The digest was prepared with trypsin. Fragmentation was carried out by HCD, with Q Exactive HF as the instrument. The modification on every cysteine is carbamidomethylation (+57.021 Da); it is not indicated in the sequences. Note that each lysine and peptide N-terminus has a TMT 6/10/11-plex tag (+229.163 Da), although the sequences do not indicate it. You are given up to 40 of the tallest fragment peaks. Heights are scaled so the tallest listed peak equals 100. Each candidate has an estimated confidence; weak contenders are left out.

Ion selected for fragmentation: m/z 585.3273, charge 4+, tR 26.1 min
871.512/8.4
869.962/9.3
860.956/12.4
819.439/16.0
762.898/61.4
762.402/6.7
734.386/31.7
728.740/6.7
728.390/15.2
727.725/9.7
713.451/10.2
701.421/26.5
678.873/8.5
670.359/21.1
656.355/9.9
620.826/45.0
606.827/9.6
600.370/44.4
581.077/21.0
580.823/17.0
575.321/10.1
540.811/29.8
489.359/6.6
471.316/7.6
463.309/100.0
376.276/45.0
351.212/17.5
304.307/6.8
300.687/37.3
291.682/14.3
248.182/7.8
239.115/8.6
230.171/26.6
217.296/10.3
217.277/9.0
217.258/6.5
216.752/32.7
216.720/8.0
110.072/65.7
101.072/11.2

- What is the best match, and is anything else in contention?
  1) KYNTDCVQGLTHSK	secure

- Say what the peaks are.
  * 101.072 = immonium Q
* 110.072 = immonium H
* 230.171 = cleaved tag
* 239.115 = TH internal
* 291.682 = y3-H2O++
* 300.687 = y3++
* 351.212 = y4++
* 376.276 = y1
* 463.309 = y2
* 540.811 = b5++
* 580.823 = precursor-H2O++++
* 581.077 = precursor-NH3++++
* 600.370 = y3
* 620.826 = b6++
* 670.359 = b7++
* 701.421 = y4
* 734.386 = b8++
* 762.898 = b9++
* 819.439 = b10++
* 860.956 = b11-H2O++
* 869.962 = b11++
* 871.512 = y6

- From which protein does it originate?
  Sodium/potassium-transporting ATPase subunit alpha-3 (Atp1a3, P06687), residues 44 to 57.

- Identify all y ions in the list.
  y1, y2, y3, y4 and y6.